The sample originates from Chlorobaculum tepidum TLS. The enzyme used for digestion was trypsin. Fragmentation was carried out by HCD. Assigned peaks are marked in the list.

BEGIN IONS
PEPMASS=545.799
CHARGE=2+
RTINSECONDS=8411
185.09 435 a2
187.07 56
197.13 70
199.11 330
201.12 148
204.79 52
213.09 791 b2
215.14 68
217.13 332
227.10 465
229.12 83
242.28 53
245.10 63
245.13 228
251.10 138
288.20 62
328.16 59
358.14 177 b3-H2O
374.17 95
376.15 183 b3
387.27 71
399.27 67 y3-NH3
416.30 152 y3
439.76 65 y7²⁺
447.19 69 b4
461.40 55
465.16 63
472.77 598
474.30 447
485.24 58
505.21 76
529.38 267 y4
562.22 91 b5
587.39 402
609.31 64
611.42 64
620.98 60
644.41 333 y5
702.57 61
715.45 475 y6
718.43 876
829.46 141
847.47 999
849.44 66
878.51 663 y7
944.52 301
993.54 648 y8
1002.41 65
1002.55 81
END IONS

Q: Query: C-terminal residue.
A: Arginine, R.

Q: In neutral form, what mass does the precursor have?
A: 1089.583 Da; that is (m/z − 1.00728) times 2.

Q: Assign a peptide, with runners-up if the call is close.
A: PDYADILKR
Match probability: 99%

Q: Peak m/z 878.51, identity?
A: The signal at m/z 878.51 corresponds to y7, namely the last 7 residues (YADILKR), charge 1+.